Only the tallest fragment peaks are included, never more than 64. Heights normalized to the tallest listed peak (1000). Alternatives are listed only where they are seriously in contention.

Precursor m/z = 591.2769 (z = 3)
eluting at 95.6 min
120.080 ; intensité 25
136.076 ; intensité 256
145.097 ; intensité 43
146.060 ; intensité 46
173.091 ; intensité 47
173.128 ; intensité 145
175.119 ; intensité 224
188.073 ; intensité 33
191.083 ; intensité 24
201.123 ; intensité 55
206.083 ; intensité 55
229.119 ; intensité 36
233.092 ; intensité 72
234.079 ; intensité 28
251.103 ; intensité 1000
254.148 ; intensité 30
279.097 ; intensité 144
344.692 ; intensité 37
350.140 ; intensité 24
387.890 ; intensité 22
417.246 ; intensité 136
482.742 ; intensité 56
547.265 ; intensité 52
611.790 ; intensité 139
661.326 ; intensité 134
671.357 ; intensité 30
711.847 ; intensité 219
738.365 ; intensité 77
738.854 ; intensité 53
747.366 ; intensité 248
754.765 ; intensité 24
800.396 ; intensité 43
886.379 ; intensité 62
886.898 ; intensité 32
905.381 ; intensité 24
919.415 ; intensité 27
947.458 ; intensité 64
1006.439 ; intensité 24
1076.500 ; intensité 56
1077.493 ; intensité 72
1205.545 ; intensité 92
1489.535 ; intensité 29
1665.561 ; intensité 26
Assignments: 175.119 y(1), 417.246 y(3), 344.692 y(5) 2+, 482.742 y(7) 2+, 547.265 y(8) 2+, 611.790 y(9) 2+, 661.326 y(10) 2+, 711.847 y(11) 2+, 747.366 y(12) 2+, 279.097 b(2), 350.140 b(3), 671.357 y(5)-NH3, 800.396 y(6)-NH3, 947.458 y(7)-NH3, 1076.500 y(8)-NH3, 1205.545 y(9)-NH3, 738.365 y(12)-H2O 2+, 738.854 y(12)-NH3 2+, 251.103 a(2), 145.097 int. AT-CO, 173.091 int. AT, 173.128 int. TV-CO, 201.123 int. TV, 229.119 int. VE, 120.080 immonium F, 136.076 immonium Y
Top candidate: DYATVEEFERDLER (prob. 99%)
PTMs: none
Molecular formula: C76H114N20O29
Monoisotopic mass: 1770.8061 Da
Error: +1.6 ppm
Bonds covered: 9 of 13
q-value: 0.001

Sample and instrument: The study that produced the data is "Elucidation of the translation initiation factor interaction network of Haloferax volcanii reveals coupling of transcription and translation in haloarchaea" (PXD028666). The sample was obtained from Haloferax volcanii. Sample conditions: material: cytoplasmic extract, nickel affinity eluate; extract: His6-tag co-affinity isolation, tryptic digest. The sample was digested using trypsin. Precursors were fragmented using HCD; instrument: LTQ Orbitrap Velos.